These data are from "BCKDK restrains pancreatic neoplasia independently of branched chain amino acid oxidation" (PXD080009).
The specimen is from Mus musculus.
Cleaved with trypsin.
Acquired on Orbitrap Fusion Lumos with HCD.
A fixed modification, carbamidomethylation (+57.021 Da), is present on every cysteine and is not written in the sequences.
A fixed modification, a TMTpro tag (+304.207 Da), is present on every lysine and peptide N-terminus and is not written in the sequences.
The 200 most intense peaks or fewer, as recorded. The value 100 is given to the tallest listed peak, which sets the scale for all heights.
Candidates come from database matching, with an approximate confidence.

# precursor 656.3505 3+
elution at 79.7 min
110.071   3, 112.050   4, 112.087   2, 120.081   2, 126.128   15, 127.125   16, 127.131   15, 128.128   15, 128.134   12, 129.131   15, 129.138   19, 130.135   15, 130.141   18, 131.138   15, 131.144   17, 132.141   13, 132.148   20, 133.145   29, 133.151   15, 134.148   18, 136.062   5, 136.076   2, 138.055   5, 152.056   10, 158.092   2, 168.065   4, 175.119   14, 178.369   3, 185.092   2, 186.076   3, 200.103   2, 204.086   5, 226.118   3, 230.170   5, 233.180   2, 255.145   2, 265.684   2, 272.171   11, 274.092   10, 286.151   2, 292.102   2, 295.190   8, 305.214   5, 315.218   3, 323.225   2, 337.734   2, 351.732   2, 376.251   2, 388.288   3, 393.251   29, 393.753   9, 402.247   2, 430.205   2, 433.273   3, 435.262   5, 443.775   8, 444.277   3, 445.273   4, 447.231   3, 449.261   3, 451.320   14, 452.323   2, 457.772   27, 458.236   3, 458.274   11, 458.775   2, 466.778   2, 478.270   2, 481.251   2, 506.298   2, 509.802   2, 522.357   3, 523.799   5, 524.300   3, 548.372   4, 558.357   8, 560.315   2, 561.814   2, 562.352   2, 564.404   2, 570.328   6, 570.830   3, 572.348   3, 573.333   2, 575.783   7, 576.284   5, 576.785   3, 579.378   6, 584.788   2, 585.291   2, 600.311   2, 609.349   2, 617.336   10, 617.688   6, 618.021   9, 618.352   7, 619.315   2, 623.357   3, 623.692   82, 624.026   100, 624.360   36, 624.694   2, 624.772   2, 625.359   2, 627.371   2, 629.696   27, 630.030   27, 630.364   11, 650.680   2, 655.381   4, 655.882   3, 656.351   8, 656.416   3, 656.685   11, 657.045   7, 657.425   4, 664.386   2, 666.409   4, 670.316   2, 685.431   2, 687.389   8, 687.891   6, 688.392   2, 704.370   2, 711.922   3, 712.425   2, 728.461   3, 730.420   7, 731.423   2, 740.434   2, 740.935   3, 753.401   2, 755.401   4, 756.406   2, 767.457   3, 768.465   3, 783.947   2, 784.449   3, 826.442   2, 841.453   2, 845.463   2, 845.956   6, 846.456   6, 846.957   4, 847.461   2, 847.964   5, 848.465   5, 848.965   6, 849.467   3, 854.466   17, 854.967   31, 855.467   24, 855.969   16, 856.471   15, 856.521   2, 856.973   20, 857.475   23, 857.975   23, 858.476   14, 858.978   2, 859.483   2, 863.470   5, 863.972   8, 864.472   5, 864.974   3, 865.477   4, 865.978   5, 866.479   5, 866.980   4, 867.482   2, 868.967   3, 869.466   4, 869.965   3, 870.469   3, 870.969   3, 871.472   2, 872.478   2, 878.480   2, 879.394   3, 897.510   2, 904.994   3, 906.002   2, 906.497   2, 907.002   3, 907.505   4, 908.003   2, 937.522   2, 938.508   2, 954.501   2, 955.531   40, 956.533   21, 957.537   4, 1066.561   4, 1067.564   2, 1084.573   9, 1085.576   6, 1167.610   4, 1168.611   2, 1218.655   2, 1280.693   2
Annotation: 175.119 = y1, 447.231 = y4, 560.315 = y5, 617.336 = y6, 730.420 = y7, 955.531 = y9, 478.270 = y9++, 1084.573 = y10, 433.273 = b1, 295.190 = b2++, 351.732 = b3++, 619.315 = b7++, 704.370 = b9++, 158.092 = y1-NH3, 286.151 = y2-NH3, 430.205 = y4-NH3, 600.311 = y6-NH3, 841.453 = y8-NH3, 937.522 = y9-H2O, 938.508 = y9-NH3, 1066.561 = y10-H2O, 1167.610 = y11-H3PO4, 1280.693 = y12-H3PO4, 572.348 = b2-NH3, 685.431 = b3-NH3, 393.251 = b4-H3PO4++, 457.772 = b5-H3PO4++, 506.298 = b6-H3PO4++, 570.328 = b7-H3PO4++, 711.922 = b10-H3PO4++, 740.434 = b11-H3PO4++, 783.947 = b12-H3PO4++, 623.692 = parent-H3PO4+++, 650.680 = parent-NH3+++, 656.351 = parent+++, 226.118 = int PQ, 112.087 = immonium R-NH3, 305.214 = whole tag, 126.128 = reporter ion, 127.125 = reporter ion, 127.131 = reporter ion, 128.128 = reporter ion, 128.134 = reporter ion, 129.131 = reporter ion, 129.138 = reporter ion, 130.135 = reporter ion, 130.141 = reporter ion, 131.138 = reporter ion, 131.144 = reporter ion, 132.141 = reporter ion, 132.148 = reporter ion, 133.145 = reporter ion, 133.151 = reporter ion, 134.148 = reporter ion, 393.753 = b4-H3PO4++ 13C, 458.274 = b5-H3PO4++ 13C, 458.775 = b5-H3PO4++ 13C2, 570.830 = b7-H3PO4++ 13C, 624.026 = parent-H3PO4+++ 13C, 624.360 = parent-H3PO4+++ 13C2, 624.694 = parent-H3PO4+++ 13C3, 656.685 = parent+++ 13C, 712.425 = b10-H3PO4++ 13C, 731.423 = y7 13C, 740.935 = b11-H3PO4++ 13C, 784.449 = b12-H3PO4++ 13C, 956.533 = y9 13C, 957.537 = y9 13C2, 1067.564 = y10-H2O 13C, 1085.576 = y10 13C, 1168.611 = y11-H3PO4 13C
Peptide candidates: {"QRLT[+79.9663]EPQLGLGSQR": "very strong, 99%"}
Monoisotopic mass: 1966.0322 Da; Matched intensity: 54%; Cleavages seen: 10 of 13; Organism: Mus musculus; Order not shown by the fragments: P6-Q7, G11-Q13